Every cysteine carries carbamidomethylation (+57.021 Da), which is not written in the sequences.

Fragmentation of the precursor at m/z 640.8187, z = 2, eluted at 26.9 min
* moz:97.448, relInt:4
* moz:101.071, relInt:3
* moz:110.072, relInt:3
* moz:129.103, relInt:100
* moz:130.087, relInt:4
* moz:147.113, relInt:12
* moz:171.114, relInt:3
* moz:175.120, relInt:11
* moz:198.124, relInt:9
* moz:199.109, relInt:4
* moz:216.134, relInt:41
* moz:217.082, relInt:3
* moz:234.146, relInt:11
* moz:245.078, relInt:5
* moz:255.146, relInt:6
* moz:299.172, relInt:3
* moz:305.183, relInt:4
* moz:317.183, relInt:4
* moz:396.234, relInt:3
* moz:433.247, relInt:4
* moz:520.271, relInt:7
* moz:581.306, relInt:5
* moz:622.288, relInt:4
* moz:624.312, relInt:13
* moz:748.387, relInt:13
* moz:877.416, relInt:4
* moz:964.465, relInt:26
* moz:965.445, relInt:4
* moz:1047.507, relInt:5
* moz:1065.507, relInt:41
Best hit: SKTSEDISQASK [99%]
Elemental formula: C51H89N15O23 | Precursor mass error: -2.1 ppm | Intensity explained: 85% | Bonds covered: 9 of 11 | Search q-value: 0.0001 | Protein: Actin-binding LIM protein 3 (Ablim3, Q69ZX8) | Location: 458-469 | Organism: Mus musculus | Observed mass: 1279.623 Da | Order taken from the database: S1-K2, D6-I7
What each peak is: 129.10 (y1-H2O) | 216.13 (b2) | 1065.51 (y10) | 964.47 (y9) | 748.39 (y7) | 147.11 (y1) | 234.15 (y2) | 198.12 (b2-H2O) | 520.27 (y5) | 1047.51 (b10) | 245.08 (int(ED)) | 877.42 (y8) | 317.18 (b3) | 433.25 (y4) | 305.18 (y3) | 130.09 (y1-NH3) | 199.11 (b2-NH3) | 101.07 (Imm-Q) | 217.08 (int(SE)) | 299.17 (b3-H2O)

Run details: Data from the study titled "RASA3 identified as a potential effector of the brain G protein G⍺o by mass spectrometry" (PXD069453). This sample is of Mus musculus origin. Experimental condition: material: whole brain lysate immunoprecipitate; treatment: anti-Gαo IP, GDP; dose: 100 µM nucleotide; extract: gel plug in-gel tryptic digest. The digest was prepared with trypsin. The instrument was Q Exactive Plus.